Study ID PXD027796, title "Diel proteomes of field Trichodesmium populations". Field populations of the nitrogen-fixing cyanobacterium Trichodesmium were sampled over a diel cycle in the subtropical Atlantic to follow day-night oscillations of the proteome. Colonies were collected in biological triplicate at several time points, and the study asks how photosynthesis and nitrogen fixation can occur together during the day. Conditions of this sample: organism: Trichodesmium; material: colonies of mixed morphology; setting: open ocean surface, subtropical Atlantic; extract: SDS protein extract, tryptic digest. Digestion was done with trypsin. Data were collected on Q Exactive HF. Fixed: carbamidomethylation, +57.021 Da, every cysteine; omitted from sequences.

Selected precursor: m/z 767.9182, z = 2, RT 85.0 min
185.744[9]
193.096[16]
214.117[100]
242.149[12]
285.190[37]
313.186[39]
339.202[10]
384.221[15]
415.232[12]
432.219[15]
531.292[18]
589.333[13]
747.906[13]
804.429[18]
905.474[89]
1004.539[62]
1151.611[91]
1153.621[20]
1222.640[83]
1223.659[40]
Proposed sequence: AAAVAFVTNTASQRK, confident
Modified residues: none
Chemical formula: C66H111N21O21
Theoretical neutral mass: 1533.8263 Da
Precursor error: -2.9 ppm
Explained intensity: 81%
Bonds covered: 7 of 14
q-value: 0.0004
Order taken from the database: N9-T10, A11-K15
Marked peaks: 214.12 -> b3, 242.15 -> internal-AAV, 285.19 -> a4, 313.19 -> b4, 384.22 -> b5, 531.29 -> b6, 589.33 -> y5, 804.43 -> y7, 905.47 -> y8, 1004.54 -> y9, 1151.61 -> y10, 1222.64 -> y11